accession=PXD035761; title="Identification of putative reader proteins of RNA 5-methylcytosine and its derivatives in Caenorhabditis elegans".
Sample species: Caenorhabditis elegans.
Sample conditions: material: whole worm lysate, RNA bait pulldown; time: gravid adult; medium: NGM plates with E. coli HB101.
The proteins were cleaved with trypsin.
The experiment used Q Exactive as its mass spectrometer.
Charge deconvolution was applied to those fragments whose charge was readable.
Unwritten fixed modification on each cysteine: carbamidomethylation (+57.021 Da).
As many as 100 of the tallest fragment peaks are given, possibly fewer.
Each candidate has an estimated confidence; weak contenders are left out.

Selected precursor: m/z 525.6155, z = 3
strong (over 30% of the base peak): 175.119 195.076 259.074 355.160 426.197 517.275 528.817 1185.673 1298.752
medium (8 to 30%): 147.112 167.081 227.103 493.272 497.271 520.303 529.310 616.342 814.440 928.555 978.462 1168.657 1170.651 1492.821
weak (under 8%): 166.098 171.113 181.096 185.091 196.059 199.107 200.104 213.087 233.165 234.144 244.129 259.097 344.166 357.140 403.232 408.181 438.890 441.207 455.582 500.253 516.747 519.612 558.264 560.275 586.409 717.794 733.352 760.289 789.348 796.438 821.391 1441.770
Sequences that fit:
1. EM(+15.99)IEQRDAGLLRK: high, 99%
Modified residues: oxidation on M2 | Molecular formula: C65H115N21O22S | Calculated monoisotopic mass: 1573.8246 Da | Mass error: +0.0 ppm | Matched intensity: 40% | Backbone bonds with an ion: 6 of 12 | Species: Caenorhabditis elegans | Measured neutral mass: 1573.825 Da
Interpreted peaks: y1 = 147.112, b2-CH4SO = 213.087, b2-H2O = 259.074, parent-H2O³⁺ = 519.612, y9-NH3²⁺ = 520.303, y9²⁺ = 528.817, y5 = 586.409, y8 = 928.555, y10-NH3 = 1168.657, y10 = 1185.673, y11 = 1298.752